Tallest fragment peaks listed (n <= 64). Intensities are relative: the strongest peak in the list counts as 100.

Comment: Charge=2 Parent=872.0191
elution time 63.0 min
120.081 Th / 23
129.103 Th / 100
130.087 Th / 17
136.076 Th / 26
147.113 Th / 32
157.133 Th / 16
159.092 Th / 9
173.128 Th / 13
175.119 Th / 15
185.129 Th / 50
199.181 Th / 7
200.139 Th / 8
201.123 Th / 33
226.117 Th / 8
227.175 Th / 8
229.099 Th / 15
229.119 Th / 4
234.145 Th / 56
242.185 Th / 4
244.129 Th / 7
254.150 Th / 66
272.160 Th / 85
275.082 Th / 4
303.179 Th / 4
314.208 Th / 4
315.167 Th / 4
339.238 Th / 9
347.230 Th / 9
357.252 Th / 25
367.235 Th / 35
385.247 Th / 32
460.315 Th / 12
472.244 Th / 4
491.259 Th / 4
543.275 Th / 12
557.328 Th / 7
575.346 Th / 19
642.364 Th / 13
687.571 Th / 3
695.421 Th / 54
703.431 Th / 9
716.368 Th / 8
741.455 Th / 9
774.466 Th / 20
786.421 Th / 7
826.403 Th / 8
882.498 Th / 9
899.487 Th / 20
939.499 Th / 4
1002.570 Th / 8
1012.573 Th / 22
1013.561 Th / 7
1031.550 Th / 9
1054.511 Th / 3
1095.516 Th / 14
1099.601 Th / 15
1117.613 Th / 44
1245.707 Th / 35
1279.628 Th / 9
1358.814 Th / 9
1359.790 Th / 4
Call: LASLLKDEVAKDLLSK, 99%
PTMs: none
Molecular formula: C78H139N19O25
Precursor mass error: +2.7 ppm
Measured neutral mass: 1742.024 Da
Order not fixed by the main ion series: L1-A2, E8-V9
Fragment assignments: 147.11 (y1), 234.15 (y2), 347.23 (y3), 460.32 (y4), 575.35 (y5), 703.43 (y6), 774.47 (y7), 1002.57 (y9), 1117.61 (y10), 1245.71 (y11), 1358.81 (y12), 185.13 (b2), 272.16 (b3), 385.25 (b4), 741.46 (b7), 642.36 (b12 2+), 129.10 (y1-H2O), 130.09 (y1-NH3), 557.33 (y5-H2O), 1099.60 (y10-H2O), 254.15 (b3-H2O), 367.24 (b4-H2O), 157.13 (a2), 357.25 (a4), 173.13 (internal SL-CO), 199.18 (internal LL-CO), 200.14 (internal AK), 201.12 (internal SL), 227.18 (internal LL), 229.12 (internal EV), 242.19 (internal LK), 244.13 (internal KD), 314.21 (internal SLL), 315.17 (internal AKD), 472.24 (internal KDEV)

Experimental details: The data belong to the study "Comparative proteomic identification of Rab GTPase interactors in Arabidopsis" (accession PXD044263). The sample was taken from Arabidopsis thaliana. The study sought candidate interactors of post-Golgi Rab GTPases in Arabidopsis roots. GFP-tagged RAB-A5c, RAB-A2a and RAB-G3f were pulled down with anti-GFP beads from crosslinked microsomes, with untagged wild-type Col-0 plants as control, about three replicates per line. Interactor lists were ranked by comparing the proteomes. Recorded for this sample: strain: Col-0; material: roots; treatment: naphthyl acetic acid; dose: 5 µM; time: 3 days after treatment (17 days growth); medium: 0.3x Murashige and Skoog, 1% sucrose, liquid; extract: anti-GFP co-immunoprecipitation of crosslinked microsomes. Protein cleavage by trypsin. MS instrument: Q Exactive.